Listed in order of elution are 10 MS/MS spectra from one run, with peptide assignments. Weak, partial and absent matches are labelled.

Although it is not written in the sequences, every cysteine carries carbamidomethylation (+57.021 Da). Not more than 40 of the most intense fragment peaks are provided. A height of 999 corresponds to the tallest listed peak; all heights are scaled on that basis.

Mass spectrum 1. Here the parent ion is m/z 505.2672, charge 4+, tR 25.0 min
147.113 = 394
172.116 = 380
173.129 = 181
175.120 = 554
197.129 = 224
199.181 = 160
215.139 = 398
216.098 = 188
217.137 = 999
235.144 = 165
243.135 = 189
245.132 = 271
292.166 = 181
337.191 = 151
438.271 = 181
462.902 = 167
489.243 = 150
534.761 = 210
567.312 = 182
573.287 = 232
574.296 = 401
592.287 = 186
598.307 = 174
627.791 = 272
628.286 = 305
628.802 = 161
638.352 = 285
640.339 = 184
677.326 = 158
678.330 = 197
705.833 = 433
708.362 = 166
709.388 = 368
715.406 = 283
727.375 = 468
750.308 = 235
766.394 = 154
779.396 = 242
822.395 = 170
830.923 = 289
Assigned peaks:
147.113: y1
438.271: y3
567.312: y4
638.352: y5
709.388: y6
766.394: y13^2
830.923: y14^2
245.132: b2
217.137: a2
Proposed sequence: MLLENKNHETVAAEYKK - secure
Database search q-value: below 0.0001
Stretches of unproven order: M1-L2, N5-V11, Y15-K16

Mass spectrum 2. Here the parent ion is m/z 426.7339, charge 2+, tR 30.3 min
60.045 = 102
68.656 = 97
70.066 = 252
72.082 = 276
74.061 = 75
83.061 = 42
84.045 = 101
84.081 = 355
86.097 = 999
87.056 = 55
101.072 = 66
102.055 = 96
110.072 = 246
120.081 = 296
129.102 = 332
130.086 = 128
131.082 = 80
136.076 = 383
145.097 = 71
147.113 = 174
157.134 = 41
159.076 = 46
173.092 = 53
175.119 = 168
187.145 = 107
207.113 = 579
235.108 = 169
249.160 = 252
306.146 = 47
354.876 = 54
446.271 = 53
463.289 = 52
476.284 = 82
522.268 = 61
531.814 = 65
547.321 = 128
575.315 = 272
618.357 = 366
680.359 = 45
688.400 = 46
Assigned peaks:
175.119: y1
476.284: y4
547.321: y5
618.357: y6
235.108: b2
306.146: b3
60.045: a1
207.113: a2
145.097: int AT-CO
173.092: int AT
74.061: T immonium
86.097: L/I immonium
120.081: F immonium
Proposed sequence: SFAATISR - secure
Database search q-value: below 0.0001
Stretches of unproven order: S1-F2, T5-S7

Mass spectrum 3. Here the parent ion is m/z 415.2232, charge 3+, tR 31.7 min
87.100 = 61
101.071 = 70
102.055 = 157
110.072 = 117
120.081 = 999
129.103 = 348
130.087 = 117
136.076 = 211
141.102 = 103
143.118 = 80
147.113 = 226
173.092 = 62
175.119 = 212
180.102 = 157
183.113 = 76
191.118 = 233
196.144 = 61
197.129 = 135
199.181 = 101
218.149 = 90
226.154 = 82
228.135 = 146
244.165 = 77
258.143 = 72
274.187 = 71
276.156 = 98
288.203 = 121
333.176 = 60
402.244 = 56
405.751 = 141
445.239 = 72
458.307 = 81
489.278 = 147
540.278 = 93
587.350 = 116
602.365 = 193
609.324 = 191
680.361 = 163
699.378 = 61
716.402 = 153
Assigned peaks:
147.113: y1
244.165: y2
129.103: y1-H2O
130.087: y1-NH3
226.154: y2-H2O
197.129: b2-CH4SO
540.278: b10-H2O^2
102.055: E immonium
Proposed sequence: LM(+15.99)AEGAPKWPK - uncertain

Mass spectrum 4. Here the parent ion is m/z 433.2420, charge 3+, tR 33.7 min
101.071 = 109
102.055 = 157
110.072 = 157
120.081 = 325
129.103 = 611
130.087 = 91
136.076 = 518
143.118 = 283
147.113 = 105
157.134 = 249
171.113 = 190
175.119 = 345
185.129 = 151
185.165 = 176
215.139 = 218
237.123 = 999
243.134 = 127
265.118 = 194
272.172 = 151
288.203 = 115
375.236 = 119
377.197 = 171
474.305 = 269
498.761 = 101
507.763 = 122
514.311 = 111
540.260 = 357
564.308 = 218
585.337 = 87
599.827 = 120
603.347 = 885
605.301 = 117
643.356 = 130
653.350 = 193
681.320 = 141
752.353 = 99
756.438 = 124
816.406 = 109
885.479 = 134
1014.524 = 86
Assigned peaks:
175.119: y1
474.305: y4
603.347: y5
1014.524: y8
507.763: y8^2
564.308: y9^2
171.113: b2
585.337: y5-H2O
498.761: y8-H2O^2
143.118: a2
102.055: E immonium
120.081: F immonium
136.076: Y immonium
Proposed sequence: LGLYTFESLVR - secure
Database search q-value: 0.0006
Stretches of unproven order: L1-G2, Y4-F6, S8-V10

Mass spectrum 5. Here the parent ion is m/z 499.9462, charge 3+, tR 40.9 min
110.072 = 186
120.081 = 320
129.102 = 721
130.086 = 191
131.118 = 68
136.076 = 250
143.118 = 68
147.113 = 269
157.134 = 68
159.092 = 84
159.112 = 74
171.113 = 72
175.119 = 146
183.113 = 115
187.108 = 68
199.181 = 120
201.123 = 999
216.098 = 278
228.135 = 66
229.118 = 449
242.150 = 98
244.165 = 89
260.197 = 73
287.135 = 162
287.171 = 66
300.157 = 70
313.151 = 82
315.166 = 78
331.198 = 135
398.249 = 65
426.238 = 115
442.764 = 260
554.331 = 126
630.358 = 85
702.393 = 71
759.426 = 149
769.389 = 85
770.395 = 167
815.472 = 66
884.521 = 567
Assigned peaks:
147.113: y1
331.198: y3
884.521: y8
442.764: y8^2
229.118: b2
300.157: b3
129.102: y1-H2O
130.086: y1-NH3
201.123: a2
143.118: int AV-CO
171.113: int AV
216.098: int TN
228.135: int NL
287.135: int ASGA
313.151: int PTN
315.166: int SGAV
426.238: int PTNL
554.331: int PTNLK
Proposed sequence: DLASGAVPTNLKPSK - probable
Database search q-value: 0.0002
Stretches of unproven order: D1-L2, S4-V7, P8-K12, P13-S14

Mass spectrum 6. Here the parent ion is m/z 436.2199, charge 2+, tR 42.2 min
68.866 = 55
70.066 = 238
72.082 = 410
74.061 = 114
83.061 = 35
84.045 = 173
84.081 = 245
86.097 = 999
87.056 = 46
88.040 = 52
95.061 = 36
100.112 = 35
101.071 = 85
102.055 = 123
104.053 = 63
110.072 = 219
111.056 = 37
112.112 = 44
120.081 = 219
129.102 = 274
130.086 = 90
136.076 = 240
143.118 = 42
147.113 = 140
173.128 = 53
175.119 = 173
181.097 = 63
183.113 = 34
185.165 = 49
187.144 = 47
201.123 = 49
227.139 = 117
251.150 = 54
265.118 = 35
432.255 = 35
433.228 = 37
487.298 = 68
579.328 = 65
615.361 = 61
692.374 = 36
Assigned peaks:
175.119: y1
432.255: y4
579.328: y5
265.118: a2
84.045: E-H2O immonium
86.097: L/I immonium
102.055: E immonium
120.081: F immonium
136.076: Y immonium
Proposed sequence: YEFGSLR - probable
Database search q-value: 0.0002
Stretches of unproven order: Y1-E2, G4-L6

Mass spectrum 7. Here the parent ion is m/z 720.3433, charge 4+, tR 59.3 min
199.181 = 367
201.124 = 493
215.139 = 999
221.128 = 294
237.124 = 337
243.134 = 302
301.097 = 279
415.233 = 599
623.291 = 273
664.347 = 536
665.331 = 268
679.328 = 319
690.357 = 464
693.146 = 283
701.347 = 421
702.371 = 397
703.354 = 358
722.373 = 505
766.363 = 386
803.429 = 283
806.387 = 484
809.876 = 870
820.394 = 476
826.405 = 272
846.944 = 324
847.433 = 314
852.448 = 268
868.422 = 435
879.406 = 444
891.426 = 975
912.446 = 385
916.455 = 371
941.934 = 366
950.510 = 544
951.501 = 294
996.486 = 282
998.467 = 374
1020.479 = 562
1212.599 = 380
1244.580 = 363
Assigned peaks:
820.394: y7
891.426: y8
1020.479: y9
1244.580: y11
679.328: y12^2
766.363: y14^2
809.876: y15^2
941.934: y17^2
879.406: y23^3
243.134: b2
868.422: b7
996.486: b8
701.347: y6-H2O
664.347: b6-H2O
665.331: b6-NH3
215.139: a2
201.124: int SI
Proposed sequence: ELPRGEWQTYSSSISHEATACVVDR - probable
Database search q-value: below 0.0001
Stretches of unproven order: E1-L2, P3-W7, T9-Y10, S15-H16, T19-R25

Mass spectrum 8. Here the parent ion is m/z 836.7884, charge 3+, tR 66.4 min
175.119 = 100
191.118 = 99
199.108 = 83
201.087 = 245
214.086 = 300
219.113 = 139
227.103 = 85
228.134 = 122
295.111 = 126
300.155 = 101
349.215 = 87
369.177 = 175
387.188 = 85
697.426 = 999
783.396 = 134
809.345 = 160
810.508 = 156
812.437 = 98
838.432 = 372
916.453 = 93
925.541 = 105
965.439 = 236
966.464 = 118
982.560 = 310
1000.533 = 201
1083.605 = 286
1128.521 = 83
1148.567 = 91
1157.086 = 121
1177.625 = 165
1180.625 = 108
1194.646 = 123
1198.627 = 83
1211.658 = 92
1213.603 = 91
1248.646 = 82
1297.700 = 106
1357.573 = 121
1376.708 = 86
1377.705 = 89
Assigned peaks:
697.426: y7
349.215: y7^2
810.508: y8
925.541: y9
982.560: y10
1083.605: y11
1211.658: y12
201.087: b2
300.155: b3
387.188: b4
1000.533: b10
1198.627: b12
1297.700: b13
1194.646: y12-NH3
369.177: b4-H2O
1180.625: b12-H2O
199.108: int PT
228.134: int VQ
Proposed sequence: EAVSVGTKDLPTVQTGDIPPLSGVK - probable
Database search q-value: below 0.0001
Stretches of unproven order: E1-A2, V5-L10, P11-T12, P19-K25

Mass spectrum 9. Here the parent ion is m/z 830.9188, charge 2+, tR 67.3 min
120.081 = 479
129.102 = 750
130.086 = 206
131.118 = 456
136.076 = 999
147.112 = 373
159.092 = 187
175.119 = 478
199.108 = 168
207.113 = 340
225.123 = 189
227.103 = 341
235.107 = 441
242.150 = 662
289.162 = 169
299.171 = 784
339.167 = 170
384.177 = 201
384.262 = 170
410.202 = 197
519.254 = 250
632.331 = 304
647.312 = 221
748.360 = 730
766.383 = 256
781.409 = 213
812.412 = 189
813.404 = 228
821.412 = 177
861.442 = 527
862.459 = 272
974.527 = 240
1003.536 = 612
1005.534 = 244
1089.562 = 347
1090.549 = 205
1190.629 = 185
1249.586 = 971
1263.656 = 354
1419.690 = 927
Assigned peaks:
175.119: y1
289.162: y2
519.254: y4
647.312: y5
748.360: y6
861.442: y7
974.527: y8
1089.562: y9
1249.586: y10
1419.690: y12
242.150: b2
299.171: b3
225.123: b2-NH3
Proposed sequence: LQGICDLLTQTENR - uncertain; alternatively LQGLCDLLTQTENR - uncertain
These differ only by I and L, which have the same mass.

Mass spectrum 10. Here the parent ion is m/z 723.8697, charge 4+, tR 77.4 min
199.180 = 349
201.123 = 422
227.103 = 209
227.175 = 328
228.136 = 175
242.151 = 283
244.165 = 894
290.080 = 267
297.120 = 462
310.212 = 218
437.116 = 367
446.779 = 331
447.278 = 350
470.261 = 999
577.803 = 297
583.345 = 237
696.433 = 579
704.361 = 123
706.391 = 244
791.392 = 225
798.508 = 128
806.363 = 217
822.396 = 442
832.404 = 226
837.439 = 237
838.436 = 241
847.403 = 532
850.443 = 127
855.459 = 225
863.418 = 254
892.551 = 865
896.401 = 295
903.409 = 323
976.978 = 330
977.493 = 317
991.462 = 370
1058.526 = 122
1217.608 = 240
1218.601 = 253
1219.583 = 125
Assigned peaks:
244.165: y2
470.261: y4
583.345: y5
696.433: y6
892.551: y8
446.779: y8^2
706.391: y18^3
290.080: b2
437.116: b3
806.363: b13^2
310.212: int PVL
447.278: y8^2 M+1
Proposed sequence: CEM(+15.99)PELVQHKLDDIFEPVLIPEPK - probable
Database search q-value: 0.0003
Stretches of unproven order: C1-E2, P4-L6, V7-D13, I14-E16, P17-V18, P21-E22, P23-K24

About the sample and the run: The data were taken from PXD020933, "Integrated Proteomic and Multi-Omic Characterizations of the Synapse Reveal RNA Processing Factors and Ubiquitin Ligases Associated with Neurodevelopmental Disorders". Species listed for the study: Homo sapiens and Mus musculus. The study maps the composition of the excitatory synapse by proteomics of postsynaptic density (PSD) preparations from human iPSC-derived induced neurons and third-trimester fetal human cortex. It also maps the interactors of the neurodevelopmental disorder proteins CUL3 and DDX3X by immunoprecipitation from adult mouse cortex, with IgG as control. Experimental condition: strain: hiPSC-derived induced neurons; material: induced neurons; time: 3 weeks; extract: postsynaptic density fraction. The proteins were cleaved with trypsin. Recorded with HCD fragmentation (instrument: Q Exactive).